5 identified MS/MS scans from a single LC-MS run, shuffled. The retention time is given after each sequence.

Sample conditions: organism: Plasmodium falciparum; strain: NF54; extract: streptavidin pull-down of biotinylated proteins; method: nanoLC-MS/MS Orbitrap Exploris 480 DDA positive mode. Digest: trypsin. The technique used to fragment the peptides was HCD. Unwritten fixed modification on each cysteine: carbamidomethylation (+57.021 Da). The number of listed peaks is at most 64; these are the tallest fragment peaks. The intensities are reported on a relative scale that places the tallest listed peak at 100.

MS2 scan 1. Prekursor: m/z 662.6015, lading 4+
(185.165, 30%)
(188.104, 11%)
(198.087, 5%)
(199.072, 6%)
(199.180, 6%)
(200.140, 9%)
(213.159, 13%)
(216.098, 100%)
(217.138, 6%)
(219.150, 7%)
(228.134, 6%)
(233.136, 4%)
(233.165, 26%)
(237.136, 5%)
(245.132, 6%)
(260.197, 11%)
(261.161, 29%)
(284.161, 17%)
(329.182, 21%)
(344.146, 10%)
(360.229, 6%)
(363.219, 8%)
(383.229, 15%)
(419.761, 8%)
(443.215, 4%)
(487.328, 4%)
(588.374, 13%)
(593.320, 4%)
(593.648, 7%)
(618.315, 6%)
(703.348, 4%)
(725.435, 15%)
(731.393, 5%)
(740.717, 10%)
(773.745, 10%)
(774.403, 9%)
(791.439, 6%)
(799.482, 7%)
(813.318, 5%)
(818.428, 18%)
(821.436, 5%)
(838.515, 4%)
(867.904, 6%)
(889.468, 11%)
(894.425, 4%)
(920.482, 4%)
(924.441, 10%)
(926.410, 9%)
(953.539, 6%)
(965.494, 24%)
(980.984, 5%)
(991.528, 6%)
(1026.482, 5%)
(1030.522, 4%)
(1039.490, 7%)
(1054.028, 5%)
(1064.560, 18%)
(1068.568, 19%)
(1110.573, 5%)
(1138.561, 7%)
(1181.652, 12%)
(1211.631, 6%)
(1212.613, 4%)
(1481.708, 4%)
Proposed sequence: TNIVLDDVHTNMLIDDIHTNILK
Match confidence: 99%
Other possibilities: nothing close
Matched peaks: internal IV-CO 185.165, a2 188.104, b2-H2O 198.087, b2-NH3 199.072, internal NI-CO 200.140, internal IV 213.159, b2 216.098, internal ML-CO 217.138, internal NI 228.134, internal VH 237.136, internal ML 245.132, y2 260.197, b3 329.182, internal LDD 344.146, y6 2+ 363.219, y7 2+ 419.761, internal VLDD 443.215, y4 487.328, y5 588.374, y15 3+ 593.320, y6 725.435, y19 3+ 740.717, y20 3+ 773.745, y7 838.515, y15 2+ 889.468, y8 953.539, y18 2+ 1054.028, y9 1068.568, y19 2+ 1110.573, y10 1181.652
Recorded at 38.1 min

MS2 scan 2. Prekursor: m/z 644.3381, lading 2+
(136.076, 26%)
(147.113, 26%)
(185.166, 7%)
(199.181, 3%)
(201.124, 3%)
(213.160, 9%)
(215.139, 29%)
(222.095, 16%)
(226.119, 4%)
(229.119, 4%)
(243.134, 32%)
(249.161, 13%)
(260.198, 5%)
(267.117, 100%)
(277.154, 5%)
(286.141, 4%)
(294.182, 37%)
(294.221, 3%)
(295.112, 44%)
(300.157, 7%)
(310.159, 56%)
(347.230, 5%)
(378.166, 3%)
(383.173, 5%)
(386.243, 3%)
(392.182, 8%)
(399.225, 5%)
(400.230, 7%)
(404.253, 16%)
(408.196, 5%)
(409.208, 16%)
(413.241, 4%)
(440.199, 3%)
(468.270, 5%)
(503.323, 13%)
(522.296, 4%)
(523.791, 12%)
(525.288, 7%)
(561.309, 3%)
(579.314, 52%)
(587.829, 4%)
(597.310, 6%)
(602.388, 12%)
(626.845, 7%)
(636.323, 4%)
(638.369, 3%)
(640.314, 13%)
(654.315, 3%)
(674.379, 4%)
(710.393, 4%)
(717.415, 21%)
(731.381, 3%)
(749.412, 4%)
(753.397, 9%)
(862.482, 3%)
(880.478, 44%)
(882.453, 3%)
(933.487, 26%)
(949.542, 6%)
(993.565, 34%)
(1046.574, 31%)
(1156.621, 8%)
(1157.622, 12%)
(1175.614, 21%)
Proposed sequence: MYLYDVVGSLK
Match confidence: 99%
Other possibilities: nothing close
Matched peaks: imm Y 136.076, y1 147.113, internal SL 201.124, internal YL-CO 249.161, y2 260.198, a2 267.117, internal YL 277.154, b2 295.112, y3 347.230, internal YDV 378.166, y4-H2O 386.243, internal LYD 392.182, y4 404.253, b3 408.196, y5 503.323, y6 602.388, y7 717.415, y8 880.478, y9 993.565, y10 1156.621
Recorded at 36.3 min

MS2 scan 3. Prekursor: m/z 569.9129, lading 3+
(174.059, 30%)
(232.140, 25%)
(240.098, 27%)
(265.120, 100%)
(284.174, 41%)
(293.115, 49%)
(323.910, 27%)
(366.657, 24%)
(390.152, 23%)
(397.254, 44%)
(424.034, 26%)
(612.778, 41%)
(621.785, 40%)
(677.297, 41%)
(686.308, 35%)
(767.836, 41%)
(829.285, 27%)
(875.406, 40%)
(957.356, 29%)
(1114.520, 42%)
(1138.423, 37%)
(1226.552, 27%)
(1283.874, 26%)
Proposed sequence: [Acetyl]-MYEQDDEDKDIHK
Match confidence: 99%
Other possibilities: nothing close
Matched peaks: b1 174.059, internal YE-CO 265.120, y2 284.174, internal YE 293.115, y3 397.254, y10-H2O 2+ 612.778, y10 2+ 621.785, y11-H2O 2+ 677.297, y11 2+ 686.308, y12 2+ 767.836, y9 1114.520
Recorded at 18.3 min

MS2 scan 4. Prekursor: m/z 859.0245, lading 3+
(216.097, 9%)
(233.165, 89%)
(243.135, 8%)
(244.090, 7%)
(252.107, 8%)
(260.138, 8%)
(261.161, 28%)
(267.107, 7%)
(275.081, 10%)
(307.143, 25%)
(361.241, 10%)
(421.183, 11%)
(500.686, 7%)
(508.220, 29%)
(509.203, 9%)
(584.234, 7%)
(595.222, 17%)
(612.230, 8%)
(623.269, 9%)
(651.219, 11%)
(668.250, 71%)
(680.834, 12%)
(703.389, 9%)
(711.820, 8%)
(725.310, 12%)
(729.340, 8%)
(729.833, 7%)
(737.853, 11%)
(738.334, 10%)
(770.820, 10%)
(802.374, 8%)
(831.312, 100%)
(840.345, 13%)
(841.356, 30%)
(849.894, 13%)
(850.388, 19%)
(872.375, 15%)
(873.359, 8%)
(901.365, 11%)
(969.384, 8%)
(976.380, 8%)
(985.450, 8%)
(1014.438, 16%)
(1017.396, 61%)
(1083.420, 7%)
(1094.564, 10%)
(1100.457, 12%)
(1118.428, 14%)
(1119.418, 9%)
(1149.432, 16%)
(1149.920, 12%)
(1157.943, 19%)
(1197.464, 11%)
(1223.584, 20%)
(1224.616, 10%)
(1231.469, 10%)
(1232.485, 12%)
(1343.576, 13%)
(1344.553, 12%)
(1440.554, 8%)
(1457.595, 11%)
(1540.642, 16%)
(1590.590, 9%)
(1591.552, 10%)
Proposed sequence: LFSEEEHLDENNTWYCSNCK
Match confidence: 99%
Other possibilities: nothing close
Matched peaks: internal NT 216.097, a2 233.165, internal EN 244.090, b2 261.161, internal EH 267.107, internal NC 275.081, y2 307.143, y3 421.183, y7-NH3 2+ 500.686, y4 508.220, y7 2+ 509.203, y5-NH3 651.219, y5 668.250, b13-H2O 2+ 770.820, y6 831.312, b7 872.375, y15-H2O 2+ 976.380, b8 985.450, y7 1017.396, y8 1118.428, y18-NH3 2+ 1149.432, y18 2+ 1157.943, y19 2+ 1231.469, y9 1232.485, b11 1343.576, b12 1457.595, b13-H2O 1540.642, y12 1590.590
Recorded at 26.8 min

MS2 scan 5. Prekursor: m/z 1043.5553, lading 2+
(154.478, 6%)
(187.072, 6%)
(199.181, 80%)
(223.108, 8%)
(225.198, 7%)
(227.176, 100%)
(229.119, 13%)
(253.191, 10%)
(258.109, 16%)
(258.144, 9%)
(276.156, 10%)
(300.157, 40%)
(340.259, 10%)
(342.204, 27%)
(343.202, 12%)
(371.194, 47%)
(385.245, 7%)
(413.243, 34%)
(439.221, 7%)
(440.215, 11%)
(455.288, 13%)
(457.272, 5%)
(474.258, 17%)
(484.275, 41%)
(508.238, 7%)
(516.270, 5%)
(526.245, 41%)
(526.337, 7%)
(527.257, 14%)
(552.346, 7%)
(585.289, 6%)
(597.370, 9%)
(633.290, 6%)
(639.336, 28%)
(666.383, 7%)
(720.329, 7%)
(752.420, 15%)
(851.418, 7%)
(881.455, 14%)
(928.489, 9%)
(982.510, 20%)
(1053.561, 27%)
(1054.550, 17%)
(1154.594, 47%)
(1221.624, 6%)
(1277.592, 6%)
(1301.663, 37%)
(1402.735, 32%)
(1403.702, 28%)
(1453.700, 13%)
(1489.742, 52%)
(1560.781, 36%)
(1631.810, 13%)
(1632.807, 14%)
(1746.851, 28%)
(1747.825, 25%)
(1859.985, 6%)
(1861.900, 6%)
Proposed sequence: ILIDAASTFTATEIISYEK
Match confidence: 99%
Other possibilities: nothing close
Matched peaks: internal DA 187.072, a2 199.181, b2 227.176, internal ID 229.119, internal DAA 258.109, y2-H2O 258.144, y2 276.156, internal IDA 300.157, b3 340.259, internal LID 342.204, internal IDAA 371.194, internal LIDA 413.243, y3 439.221, b4 455.288, y4-H2O 508.238, y4 526.245, b6 597.370, y5 639.336, b7-H2O 666.383, y6 752.420, y7 881.455, y8 982.510, y9 1053.561, y10 1154.594, y11 1301.663, y13 1489.742, y14 1560.781, y15 1631.810, y15 iso1 1632.807, y16 1746.851
Recorded at 40.2 min